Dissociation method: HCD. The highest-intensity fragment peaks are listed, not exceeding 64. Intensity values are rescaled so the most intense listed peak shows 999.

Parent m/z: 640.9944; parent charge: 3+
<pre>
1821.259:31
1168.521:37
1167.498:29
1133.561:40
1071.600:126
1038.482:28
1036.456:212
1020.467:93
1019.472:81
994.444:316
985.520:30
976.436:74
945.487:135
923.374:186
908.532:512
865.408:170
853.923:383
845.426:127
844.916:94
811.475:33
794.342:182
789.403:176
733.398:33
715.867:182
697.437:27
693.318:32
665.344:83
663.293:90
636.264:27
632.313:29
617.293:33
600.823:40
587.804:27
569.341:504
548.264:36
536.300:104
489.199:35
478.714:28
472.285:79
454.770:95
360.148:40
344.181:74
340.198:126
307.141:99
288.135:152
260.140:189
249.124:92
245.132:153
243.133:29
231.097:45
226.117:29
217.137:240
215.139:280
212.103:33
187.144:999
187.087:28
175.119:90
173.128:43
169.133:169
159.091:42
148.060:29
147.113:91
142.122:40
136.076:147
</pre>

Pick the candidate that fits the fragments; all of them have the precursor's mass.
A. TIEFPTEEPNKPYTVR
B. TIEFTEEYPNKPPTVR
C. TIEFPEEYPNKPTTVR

Best fit: B

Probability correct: 99%
Ions assigned:
y1 175.119
y4 472.285
y5 569.341
y6 697.437
y7 811.475
y8 908.532
y8^2 454.770
y9 1071.600
y9^2 536.300
y10^2 600.823
y11^2 665.344
y12^2 715.867
y13^2 789.403
y14^2 853.923
b2 215.139
b3 344.181
y14-H2O^2 844.916
a2 187.144
int. PN 212.103
int. TE 231.097
int. IE 243.133
int. FT 249.124
int. PNK 340.198
immonium Y 136.076